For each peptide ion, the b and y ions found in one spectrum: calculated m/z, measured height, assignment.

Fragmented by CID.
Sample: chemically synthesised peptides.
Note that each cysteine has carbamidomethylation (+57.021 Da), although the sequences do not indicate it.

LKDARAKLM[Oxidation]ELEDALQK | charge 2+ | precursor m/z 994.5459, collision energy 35
mass=357.21;height=10 <b(3)>
mass=428.25;height=30 <b(4)>
mass=448.79;height=10 <b(8)++>
mass=522.31;height=20 <b(9)++>
mass=546.77;height=20 <y(9)++>
mass=574.32;height=180 <y(5)>
mass=584.35;height=50 <b(5)>
mass=603.31;height=20 <y(10)++>
mass=643.37;height=20 <b(11)++>
mass=655.39;height=20 <b(6)>
mass=702.87;height=30 <y(12)++>
mass=707.89;height=120 <b(12)++>
mass=765.40;height=20 <b(13)++>
mass=780.92;height=40 <y(13)++>
mass=783.48;height=40 <b(7)>
mass=816.45;height=30 <y(7)>
mass=857.46;height=450 <b(15)++>
mass=873.96;height=50 <y(15)++>
mass=896.57;height=390 <b(8)>
mass=921.49;height=90 <b(16)++>
mass=938.00;height=480 <y(16)++>
mass=945.49;height=70 <y(8)>
mass=1092.52;height=80 <y(9)>
mass=1205.61;height=20 <y(10)>
mass=1285.73;height=20 <b(11)>
mass=1414.77;height=1000 <b(12)>
mass=1529.80;height=10 <b(13)>
mass=1560.84;height=200 <y(13)>
mass=1713.92;height=230 <b(15)>

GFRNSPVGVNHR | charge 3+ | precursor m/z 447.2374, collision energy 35
mass=175.12;height=30 <y(1)>
mass=213.61;height=30 <y(3)++>
mass=263.15;height=40 <y(4)++>
mass=281.64;height=20 <b(5)++>
mass=291.66;height=250 <y(5)++>
mass=312.18;height=70 <y(2)>
mass=330.17;height=500 <b(6)++>
mass=379.70;height=200 <b(7)++>
mass=389.72;height=120 <y(7)++>
mass=408.21;height=90 <b(8)++>
mass=426.22;height=350 <y(3)>
mass=433.24;height=20 <y(8)++>
mass=457.75;height=20 <b(9)++>
mass=475.24;height=20 <b(4)>
mass=514.77;height=10 <b(10)++>
mass=525.29;height=110 <y(4)>
mass=562.27;height=190 <b(5)>
mass=568.31;height=30 <y(10)++>
mass=582.31;height=1000 <y(5)>
mass=583.30;height=390 <b(11)++>
mass=681.38;height=100 <y(6)>
mass=758.39;height=120 <b(7)>
mass=778.43;height=10 <y(7)>
mass=815.42;height=60 <b(8)>

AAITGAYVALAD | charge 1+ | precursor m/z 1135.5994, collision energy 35
mass=648.34;height=50 <b(7)>
mass=651.33;height=20 <y(6)>
mass=722.37;height=10 <y(7)>
mass=747.40;height=250 <b(8)>
mass=818.44;height=550 <b(9)>
mass=880.44;height=20 <y(9)>
mass=931.52;height=790 <b(10)>
mass=993.53;height=10 <y(10)>
mass=1002.56;height=1000 <b(11)>

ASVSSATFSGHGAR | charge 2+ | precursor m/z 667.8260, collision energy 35
mass=246.16;height=40 <y(2)>
mass=258.14;height=30 <b(3)>
mass=303.18;height=190 <y(3)>
mass=345.18;height=110 <b(4)>
mass=366.18;height=20 <y(7)++>
mass=416.71;height=30 <y(8)++>
mass=432.21;height=30 <b(5)>
mass=440.24;height=170 <y(4)>
mass=452.23;height=50 <y(9)++>
mass=495.74;height=200 <y(10)++>
mass=497.26;height=670 <y(5)>
mass=503.25;height=50 <b(6)>
mass=516.74;height=10 <b(11)++>
mass=539.26;height=920 <y(11)++>
mass=545.25;height=20 <b(12)++>
mass=580.77;height=60 <b(13)++>
mass=584.29;height=730 <y(6)>
mass=588.79;height=530 <y(12)++>
mass=604.29;height=90 <b(7)>
mass=632.31;height=140 <y(13)++>
mass=731.36;height=690 <y(7)>
mass=751.36;height=40 <b(8)>
mass=832.41;height=1000 <y(8)>
mass=838.39;height=50 <b(9)>
mass=895.42;height=20 <b(10)>
mass=903.44;height=540 <y(9)>
mass=990.48;height=400 <y(10)>
mass=1032.47;height=250 <b(11)>
mass=1077.51;height=780 <y(11)>
mass=1089.50;height=60 <b(12)>
mass=1160.53;height=140 <b(13)>
mass=1176.58;height=20 <y(12)>

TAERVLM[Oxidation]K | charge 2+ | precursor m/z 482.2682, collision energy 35
mass=147.11;height=125 <y(1)>
mass=173.09;height=250 <b(2)>
mass=294.15;height=375 <y(2)>
mass=331.70;height=125 <y(5)++>
mass=396.23;height=250 <y(6)++>
mass=407.23;height=125 <y(3)>
mass=409.22;height=125 <b(7)++>
mass=431.74;height=375 <y(7)++>
mass=458.24;height=375 <b(4)>
mass=557.30;height=250 <b(5)>
mass=662.40;height=250 <y(5)>
mass=670.39;height=1000 <b(6)>
mass=791.44;height=250 <y(6)>
mass=817.42;height=750 <b(7)>

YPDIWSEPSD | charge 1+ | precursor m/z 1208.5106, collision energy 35
mass=376.15;height=10 <b(3)>
mass=489.23;height=30 <b(4)>
mass=675.31;height=180 <b(5)>
mass=720.28;height=80 <y(6)>
mass=762.35;height=60 <b(6)>
mass=833.37;height=40 <y(7)>
mass=891.39;height=1000 <b(7)>
mass=948.39;height=10 <y(8)>
mass=988.44;height=30 <b(8)>
mass=1045.45;height=10 <y(9)>
mass=1075.47;height=50 <b(9)>

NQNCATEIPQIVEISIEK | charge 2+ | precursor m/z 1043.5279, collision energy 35
mass=389.24;height=20 <y(3)>
mass=476.27;height=50 <y(4)>
mass=517.18;height=30 <b(4)>
mass=588.22;height=20 <b(5)>
mass=589.36;height=30 <y(5)>
mass=689.27;height=20 <b(6)>
mass=718.40;height=80 <y(6)>
mass=785.44;height=20 <y(14)++>
mass=817.47;height=130 <y(7)>
mass=818.31;height=80 <b(7)>
mass=922.48;height=30 <y(16)++>
mass=930.55;height=20 <y(8)>
mass=931.39;height=270 <b(8)>
mass=986.51;height=40 <y(17)++>
mass=1028.45;height=20 <b(9)>
mass=1058.61;height=10 <y(9)>
mass=1155.66;height=1000 <y(10)>
mass=1156.51;height=180 <b(10)>
mass=1268.75;height=310 <y(11)>
mass=1269.59;height=60 <b(11)>
mass=1368.66;height=60 <b(12)>
mass=1397.79;height=90 <y(12)>
mass=1497.70;height=10 <b(13)>
mass=1498.84;height=100 <y(13)>
mass=1569.87;height=30 <y(14)>
mass=1610.78;height=50 <b(14)>
mass=1729.90;height=30 <y(15)>
mass=1843.95;height=20 <y(16)>

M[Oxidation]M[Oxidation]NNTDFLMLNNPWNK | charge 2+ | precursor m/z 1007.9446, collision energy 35
mass=295.08;height=20 <b(2)>
mass=409.12;height=50 <b(3)>
mass=447.24;height=80 <y(3)>
mass=508.75;height=20 <y(8)++>
mass=523.16;height=110 <b(4)>
mass=544.29;height=690 <y(4)>
mass=624.21;height=100 <b(5)>
mass=638.83;height=20 <y(10)++>
mass=658.33;height=400 <y(5)>
mass=696.34;height=40 <y(11)++>
mass=739.24;height=270 <b(6)>
mass=746.87;height=60 <y(12)++>
mass=772.37;height=730 <y(6)>
mass=803.89;height=80 <y(13)++>
mass=860.91;height=100 <y(14)++>
mass=885.46;height=1000 <y(7)>
mass=886.31;height=340 <b(7)>
mass=999.39;height=390 <b(8)>
mass=1016.50;height=620 <y(8)>
mass=1129.58;height=480 <y(9)>
mass=1130.43;height=390 <b(9)>
mass=1243.52;height=220 <b(10)>
mass=1276.65;height=470 <y(10)>
mass=1357.56;height=360 <b(11)>
mass=1391.68;height=280 <y(11)>
mass=1471.60;height=430 <b(12)>
mass=1492.73;height=210 <y(12)>
mass=1568.65;height=50 <b(13)>
mass=1606.77;height=140 <y(13)>
mass=1720.81;height=160 <y(14)>
mass=1754.73;height=90 <b(14)>
mass=1867.85;height=10 <y(15)>
mass=1868.78;height=40 <b(15)>